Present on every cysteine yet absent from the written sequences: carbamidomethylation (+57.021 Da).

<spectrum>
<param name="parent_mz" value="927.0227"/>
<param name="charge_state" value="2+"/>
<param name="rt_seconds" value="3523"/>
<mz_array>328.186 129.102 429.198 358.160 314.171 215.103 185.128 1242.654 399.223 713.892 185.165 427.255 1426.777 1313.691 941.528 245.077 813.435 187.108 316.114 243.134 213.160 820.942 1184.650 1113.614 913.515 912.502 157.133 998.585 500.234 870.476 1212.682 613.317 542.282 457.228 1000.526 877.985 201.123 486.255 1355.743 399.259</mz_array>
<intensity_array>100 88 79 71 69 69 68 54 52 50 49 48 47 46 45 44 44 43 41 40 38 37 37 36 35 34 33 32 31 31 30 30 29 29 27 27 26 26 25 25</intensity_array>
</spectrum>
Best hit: VDIEVLSVLASLGASVH(+15.99)K, probability 20%; AVISTVERGAGRGRPQAK, probability 10%; something unlisted, probability 70%
More than one sequence is compatible with the scan.
Ions assigned (best match):
129.102: y1-H2O+
187.108: a2+
215.103: b2+
328.186: b3+
457.228: b4+
1184.650: y12+

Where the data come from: The sample is from Homo sapiens. Sample conditions: material: right atrium biopsy; clinical group: mitral valve regurgitation; fraction: 1. The digest was prepared with trypsin. MS/MS on Q Exactive, fragmentation by HCD.